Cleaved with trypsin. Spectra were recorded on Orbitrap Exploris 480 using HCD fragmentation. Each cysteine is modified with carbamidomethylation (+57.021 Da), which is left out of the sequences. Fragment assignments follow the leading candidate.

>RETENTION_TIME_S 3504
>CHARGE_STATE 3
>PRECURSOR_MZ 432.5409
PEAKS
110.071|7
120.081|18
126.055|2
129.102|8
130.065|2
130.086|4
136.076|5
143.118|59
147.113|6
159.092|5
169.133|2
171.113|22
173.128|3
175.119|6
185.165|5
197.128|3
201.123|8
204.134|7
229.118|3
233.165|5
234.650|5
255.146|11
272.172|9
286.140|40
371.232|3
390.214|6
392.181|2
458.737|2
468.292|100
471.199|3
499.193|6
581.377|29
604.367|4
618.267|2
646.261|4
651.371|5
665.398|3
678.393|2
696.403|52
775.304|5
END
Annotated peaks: 110.071 = immonium H, 120.081 = immonium F, 129.102 = y1-H2O, 130.086 = y1-NH3, 136.076 = immonium Y, 147.113 = y1, 159.092 = immonium W, 204.134 = y2, 390.214 = y3, 458.737 = y7++, 499.193 = b4-H2O, 646.261 = b5-H2O, 775.304 = b6-H2O
Match: ESYHFEIWGK
Match probability: 0.90
Could also be: none close
Modifications: none; Elemental formula: C62H82N14O17; Calculated mass: 1294.5982 Da; Mass error: +2.0 ppm; Intensity explained: 17%; Bond coverage: 4 of 9; Stretches of unproven order: E1-Y3, H4-I7